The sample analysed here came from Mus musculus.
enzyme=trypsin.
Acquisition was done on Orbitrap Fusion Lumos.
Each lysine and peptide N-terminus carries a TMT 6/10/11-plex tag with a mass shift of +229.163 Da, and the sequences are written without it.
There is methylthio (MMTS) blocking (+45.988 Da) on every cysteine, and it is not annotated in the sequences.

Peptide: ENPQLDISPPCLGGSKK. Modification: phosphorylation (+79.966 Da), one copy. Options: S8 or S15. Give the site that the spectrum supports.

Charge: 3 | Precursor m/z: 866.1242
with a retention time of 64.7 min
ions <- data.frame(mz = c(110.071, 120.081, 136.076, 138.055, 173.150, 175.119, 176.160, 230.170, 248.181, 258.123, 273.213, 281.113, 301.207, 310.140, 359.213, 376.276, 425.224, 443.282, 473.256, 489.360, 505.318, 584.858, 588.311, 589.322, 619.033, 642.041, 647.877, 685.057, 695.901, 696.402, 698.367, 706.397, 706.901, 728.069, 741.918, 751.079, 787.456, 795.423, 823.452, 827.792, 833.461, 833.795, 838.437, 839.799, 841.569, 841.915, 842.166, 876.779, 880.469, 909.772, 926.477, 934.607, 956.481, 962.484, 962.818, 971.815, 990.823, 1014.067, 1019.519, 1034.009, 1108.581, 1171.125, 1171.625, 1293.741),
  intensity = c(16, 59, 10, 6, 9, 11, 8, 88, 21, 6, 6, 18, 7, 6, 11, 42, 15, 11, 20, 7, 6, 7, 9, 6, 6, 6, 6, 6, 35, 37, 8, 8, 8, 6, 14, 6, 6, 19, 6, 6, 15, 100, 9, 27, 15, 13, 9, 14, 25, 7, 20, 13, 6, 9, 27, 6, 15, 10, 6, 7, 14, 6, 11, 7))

The assignment to S8 agrees with y9^2+ at 695.901, y5 at 934.607 and y8 at 1293.741, while the assignment to S15 does not. The modified residue is S8: ENPQLDIS[Phospho]PPCLGGSKK.

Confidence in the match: 99%
What each peak is: 230.170: whole tag, 359.213: b1, 376.276: y1, 473.256: b2, 695.901: y9^2+, 696.402: y9^2+ 13C, 698.367: b4, 833.461: precursor-98^3+, 926.477: b6, 934.607: y5, 1108.581: b8-98, 1293.741: y8